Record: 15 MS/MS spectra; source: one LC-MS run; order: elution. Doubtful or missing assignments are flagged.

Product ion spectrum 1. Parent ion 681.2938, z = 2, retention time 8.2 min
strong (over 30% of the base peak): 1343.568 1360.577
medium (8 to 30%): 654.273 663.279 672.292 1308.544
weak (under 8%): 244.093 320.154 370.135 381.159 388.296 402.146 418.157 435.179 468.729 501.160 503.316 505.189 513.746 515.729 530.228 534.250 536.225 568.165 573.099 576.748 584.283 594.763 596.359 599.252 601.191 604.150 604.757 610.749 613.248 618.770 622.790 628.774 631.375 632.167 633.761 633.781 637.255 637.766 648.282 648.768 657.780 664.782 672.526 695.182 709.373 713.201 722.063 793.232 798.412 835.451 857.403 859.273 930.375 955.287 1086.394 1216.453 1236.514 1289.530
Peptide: SSQDSSDQDLKK and an aluminium ion in place of three protons (+23.958 Da), position not fixed by the fragments (0.70)
Explained peaks:
y3	388.296
y4	503.316
y5	631.375
y7	857.403
y9²⁺	530.228
y11²⁺	637.766
b4	418.157
b5	505.189
b8	859.273
y11-H2O²⁺	628.774
b7-H2O	713.201
precursor-H2O²⁺	672.292

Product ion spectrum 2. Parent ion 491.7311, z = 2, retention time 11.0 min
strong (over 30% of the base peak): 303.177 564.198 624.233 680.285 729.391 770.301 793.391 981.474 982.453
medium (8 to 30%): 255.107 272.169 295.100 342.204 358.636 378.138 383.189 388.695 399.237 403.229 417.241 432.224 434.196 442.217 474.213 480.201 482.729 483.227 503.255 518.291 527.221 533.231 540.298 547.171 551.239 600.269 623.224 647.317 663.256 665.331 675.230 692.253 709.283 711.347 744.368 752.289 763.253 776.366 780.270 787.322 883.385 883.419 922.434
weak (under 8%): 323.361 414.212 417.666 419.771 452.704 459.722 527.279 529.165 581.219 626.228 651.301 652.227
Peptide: VIENAEGAR and an aluminium ion in place of three protons (+23.958 Da), position not fixed by the fragments (0.90)
Explained peaks:
y3	303.177
y4	432.224
y5	503.255
y7	770.301
y8	883.385
b4	480.201
b5	551.239
b6	680.285
y4-H2O	414.212
y6-NH3	600.269
y7-H2O	752.289
b5-H2O	533.231
b6-NH3	663.256
precursor-H2O²⁺	482.729
precursor	982.453

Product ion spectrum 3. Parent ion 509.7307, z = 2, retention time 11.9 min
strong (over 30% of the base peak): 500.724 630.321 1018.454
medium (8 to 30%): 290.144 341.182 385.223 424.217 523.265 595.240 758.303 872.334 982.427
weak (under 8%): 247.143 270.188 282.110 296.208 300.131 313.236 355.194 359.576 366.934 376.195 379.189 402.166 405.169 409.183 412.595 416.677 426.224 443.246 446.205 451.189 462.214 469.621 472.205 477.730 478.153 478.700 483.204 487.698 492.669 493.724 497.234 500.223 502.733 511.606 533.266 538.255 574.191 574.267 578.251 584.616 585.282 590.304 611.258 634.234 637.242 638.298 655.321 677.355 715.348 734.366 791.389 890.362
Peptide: RLDADYGGK and an aluminium ion in place of three protons (+23.958 Da), position not fixed by the fragments (0.90)
Explained peaks:
y4	424.217
y5²⁺	282.110
y6	634.234
b2	270.188
b3	385.223
b5	595.240
b6	758.303
b8	872.334
precursor-H2O²⁺	500.724
precursor	1018.454

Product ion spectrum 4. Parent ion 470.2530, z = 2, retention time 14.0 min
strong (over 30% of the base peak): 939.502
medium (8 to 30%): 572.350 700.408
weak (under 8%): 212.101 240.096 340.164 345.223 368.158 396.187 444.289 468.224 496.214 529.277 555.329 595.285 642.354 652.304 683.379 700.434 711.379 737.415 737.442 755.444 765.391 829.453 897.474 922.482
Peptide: QE(-18.01)QQVGLR (0.75)
Explained peaks:
y3	345.223
y4	444.289
y5	572.350
y6	700.408
b2	240.096
b3	368.158
b4	496.214
b5	595.285
b6	652.304
b7	765.391
y5-NH3	555.329
y6-NH3	683.379
a2	212.101
a3	340.164
precursor	939.502

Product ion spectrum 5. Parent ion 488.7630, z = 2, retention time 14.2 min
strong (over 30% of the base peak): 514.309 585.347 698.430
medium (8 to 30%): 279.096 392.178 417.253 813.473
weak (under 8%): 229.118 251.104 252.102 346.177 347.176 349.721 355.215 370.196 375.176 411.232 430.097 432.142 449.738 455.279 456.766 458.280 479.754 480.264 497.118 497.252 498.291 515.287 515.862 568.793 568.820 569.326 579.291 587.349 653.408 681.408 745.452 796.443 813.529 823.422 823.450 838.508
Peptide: YDLAPK(+57.02)GR (0.70)
Explained peaks:
y3	417.253
y4	514.309
y5	585.347
y6	698.430
y6²⁺	349.721
y7	813.473
b2	279.096
b3	392.178
y6-NH3	681.408
y7-NH3	796.443
a2	251.104
precursor-H2O²⁺	479.754
int. DL	229.118
int. APK(+57.02)G	411.232

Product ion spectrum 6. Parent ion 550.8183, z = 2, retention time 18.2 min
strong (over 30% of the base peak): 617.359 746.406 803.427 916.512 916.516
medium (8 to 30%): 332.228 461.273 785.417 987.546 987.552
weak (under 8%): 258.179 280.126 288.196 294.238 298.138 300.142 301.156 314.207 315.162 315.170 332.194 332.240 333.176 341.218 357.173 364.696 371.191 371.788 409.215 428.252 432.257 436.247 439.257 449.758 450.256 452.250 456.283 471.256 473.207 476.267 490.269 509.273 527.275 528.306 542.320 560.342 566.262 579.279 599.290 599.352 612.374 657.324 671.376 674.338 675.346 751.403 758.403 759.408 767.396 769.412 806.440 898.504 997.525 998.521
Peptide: LALGEGVEK(+57.02)K (0.70) or LALGEGVEKK(+57.02) (0.05)
Explained peaks under the best match:
y2	332.228
y3	461.273
y4	560.342
y5	617.359
y6	746.406
y7	803.427
y8	916.512
y9	987.546
b8	769.412
y5-H2O	599.352
y7-H2O	785.417
y8-H2O	898.504
y8-H2O²⁺	449.758
b8-H2O	751.403
int. ALGE	371.191
int. GVEK(+57.02)	471.256

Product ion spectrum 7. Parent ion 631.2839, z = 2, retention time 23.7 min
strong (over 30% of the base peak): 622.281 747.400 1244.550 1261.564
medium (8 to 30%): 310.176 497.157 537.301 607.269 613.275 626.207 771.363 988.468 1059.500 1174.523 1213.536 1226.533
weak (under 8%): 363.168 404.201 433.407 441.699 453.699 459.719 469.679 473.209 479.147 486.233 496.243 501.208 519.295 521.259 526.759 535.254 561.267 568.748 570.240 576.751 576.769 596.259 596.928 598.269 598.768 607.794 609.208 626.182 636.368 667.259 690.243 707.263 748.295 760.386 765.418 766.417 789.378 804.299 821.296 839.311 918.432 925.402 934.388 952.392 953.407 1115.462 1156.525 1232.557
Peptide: unassigned

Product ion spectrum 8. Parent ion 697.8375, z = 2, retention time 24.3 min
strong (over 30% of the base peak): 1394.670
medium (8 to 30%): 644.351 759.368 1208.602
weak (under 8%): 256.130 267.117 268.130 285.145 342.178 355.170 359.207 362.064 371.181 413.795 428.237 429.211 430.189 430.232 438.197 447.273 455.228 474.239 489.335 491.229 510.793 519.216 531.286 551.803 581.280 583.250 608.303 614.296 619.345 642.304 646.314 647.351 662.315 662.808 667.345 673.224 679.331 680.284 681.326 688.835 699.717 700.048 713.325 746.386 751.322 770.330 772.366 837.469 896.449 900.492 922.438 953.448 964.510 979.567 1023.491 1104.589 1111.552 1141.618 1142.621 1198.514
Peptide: ADK(+57.02)TYDWVSPR (0.75)
Explained peaks:
y3	359.207
y5	644.351
y6	759.368
y7	922.438
y8	1023.491
y9	1208.602
y10²⁺	662.315
b6	751.322
y3-NH3	342.178
y6-H2O²⁺	371.181
b4-H2O	455.228
precursor-H2O²⁺	688.835
precursor	1394.670

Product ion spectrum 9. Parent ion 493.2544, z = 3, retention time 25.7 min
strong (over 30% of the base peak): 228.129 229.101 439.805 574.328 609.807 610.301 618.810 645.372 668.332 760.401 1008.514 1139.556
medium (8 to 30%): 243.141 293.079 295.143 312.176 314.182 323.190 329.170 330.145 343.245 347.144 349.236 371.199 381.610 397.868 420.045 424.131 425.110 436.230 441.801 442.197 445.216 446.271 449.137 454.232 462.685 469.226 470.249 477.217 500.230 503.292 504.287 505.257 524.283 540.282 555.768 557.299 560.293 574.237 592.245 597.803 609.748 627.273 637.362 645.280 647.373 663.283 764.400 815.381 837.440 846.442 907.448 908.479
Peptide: AAVPMTFDAAGK(+57.02)NK (0.65) or AAVPMTFDAAGKNK(+57.02) (0.05)
Explained peaks under the best match:
y3	446.271
y4	503.292
y5	574.328
y6	645.372
y6²⁺	323.190
y7	760.401
y8	907.448
y8²⁺	454.232
y9	1008.514
y10	1139.556
y11²⁺	618.810
y12²⁺	668.332
b5	470.249
y5-NH3	557.299
y11-H2O²⁺	609.807
y11-NH3²⁺	610.301
b8-H2O	815.381
int. PM	229.101
int. AGK(+57.02)	314.182
int. PMTF	477.217
int. PMTFD	592.245
int. PMTFDA	663.283

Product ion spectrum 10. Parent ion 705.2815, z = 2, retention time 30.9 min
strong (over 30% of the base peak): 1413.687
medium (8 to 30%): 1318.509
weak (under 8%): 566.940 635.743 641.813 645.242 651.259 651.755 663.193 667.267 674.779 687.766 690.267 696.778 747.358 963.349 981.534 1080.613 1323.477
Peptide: unassigned

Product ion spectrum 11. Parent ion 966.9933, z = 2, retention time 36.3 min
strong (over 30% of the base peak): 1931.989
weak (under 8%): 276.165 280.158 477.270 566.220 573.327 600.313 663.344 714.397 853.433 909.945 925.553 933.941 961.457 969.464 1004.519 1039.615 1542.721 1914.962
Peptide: IGGPFQLTDMN(+0.98)GKPVTEK (0.55)
Explained peaks:
y5	573.327
y9	1004.519
y15²⁺	853.433
b6	600.313

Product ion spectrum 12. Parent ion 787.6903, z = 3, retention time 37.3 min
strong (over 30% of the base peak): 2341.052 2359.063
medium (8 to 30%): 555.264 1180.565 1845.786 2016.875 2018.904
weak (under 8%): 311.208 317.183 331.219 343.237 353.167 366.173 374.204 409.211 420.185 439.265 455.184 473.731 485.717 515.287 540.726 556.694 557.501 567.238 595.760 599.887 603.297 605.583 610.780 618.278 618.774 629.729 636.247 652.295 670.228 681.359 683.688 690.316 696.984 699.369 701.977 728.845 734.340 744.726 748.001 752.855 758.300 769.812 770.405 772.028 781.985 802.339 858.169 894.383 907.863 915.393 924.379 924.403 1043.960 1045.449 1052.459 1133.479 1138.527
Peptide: SGLSGLNEGDQVAYELEEDRR and an aluminium ion in place of three protons (+23.958 Da), position not fixed by the fragments (0.40)
Explained peaks:
y2	331.219
y6²⁺	409.211
y7²⁺	485.717
y8	1133.479
y8²⁺	567.238
y10²⁺	652.295
y13²⁺	802.339
y17	2016.875
y18²⁺	1052.459
y18³⁺	701.977
b6	515.287
y18-NH3²⁺	1043.960

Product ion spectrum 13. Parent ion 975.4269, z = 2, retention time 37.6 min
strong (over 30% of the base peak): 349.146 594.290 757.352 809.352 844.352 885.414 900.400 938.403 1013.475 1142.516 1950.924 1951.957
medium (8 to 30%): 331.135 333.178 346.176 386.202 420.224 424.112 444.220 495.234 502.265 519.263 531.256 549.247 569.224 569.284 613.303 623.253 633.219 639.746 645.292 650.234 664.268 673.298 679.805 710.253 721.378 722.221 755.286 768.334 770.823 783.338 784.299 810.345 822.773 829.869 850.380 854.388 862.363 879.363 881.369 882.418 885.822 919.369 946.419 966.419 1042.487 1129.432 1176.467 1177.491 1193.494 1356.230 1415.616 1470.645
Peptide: INSSQDYEQQYGGFSIN (0.90)
Explained peaks:
y3	333.178
y6	594.290
y7	757.352
y8	885.414
y9	1013.475
y10	1142.516
b6	645.292
y5-H2O	519.263
precursor-H2O²⁺	966.419

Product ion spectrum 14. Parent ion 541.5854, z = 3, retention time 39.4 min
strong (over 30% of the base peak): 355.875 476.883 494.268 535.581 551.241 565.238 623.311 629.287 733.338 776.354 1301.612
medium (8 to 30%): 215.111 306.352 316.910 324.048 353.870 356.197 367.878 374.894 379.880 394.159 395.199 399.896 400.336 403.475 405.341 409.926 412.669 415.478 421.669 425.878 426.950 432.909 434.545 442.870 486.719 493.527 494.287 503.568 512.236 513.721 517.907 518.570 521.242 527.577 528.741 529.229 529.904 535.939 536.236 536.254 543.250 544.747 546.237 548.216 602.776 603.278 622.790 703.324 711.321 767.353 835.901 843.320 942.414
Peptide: ASYPISETLEVYGR with a potassium ion in place of a proton (+37.956 Da); the site is not settled (0.90)
Explained peaks:
y3	395.199
y4	494.268
y5	623.311
y9²⁺	546.237
y10²⁺	602.776
y11	1301.612
y13²⁺	776.354
y13³⁺	517.907
y2-NH3	215.111
y13-H2O²⁺	767.353
precursor-H2O³⁺	535.581
y10²⁺+i	603.278

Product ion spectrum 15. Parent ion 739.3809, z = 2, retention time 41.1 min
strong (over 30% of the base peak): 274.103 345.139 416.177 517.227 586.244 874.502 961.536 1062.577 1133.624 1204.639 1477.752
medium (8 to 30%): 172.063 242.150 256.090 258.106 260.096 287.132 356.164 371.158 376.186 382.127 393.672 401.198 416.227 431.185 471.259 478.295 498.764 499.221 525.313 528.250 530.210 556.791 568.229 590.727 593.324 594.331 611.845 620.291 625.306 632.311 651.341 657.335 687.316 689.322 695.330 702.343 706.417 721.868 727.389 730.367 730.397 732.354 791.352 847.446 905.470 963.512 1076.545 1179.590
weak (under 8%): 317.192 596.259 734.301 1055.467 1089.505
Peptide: (+57.02)-TDAATSPALDFIAK (0.65) or TD(+57.02)AATSPALDFIAK (0.05)
Explained peaks under the best match:
y4	478.295
y5	593.324
y6	706.417
y8	874.502
y9	961.536
y10	1062.577
y11	1133.624
y12	1204.639
b2	274.103
b3	345.139
b4	416.177
b5	517.227
y13-H2O²⁺	651.341
b2-H2O	256.090
b5-H2O	499.221
b6-H2O	586.244
precursor-H2O²⁺	730.367
precursor	1477.752
int. DAA	258.106
int. LDF	376.186

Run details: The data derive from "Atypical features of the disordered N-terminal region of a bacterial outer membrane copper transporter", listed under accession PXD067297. The sample derives from Caulobacter vibrioides NA1000. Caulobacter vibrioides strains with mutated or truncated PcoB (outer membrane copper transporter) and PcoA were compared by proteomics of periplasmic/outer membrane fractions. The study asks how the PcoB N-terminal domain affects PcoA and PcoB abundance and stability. Recorded for this sample: strain: NA1000; medium: PYE. Protease used: trypsin. Data were collected on timsTOF Pro.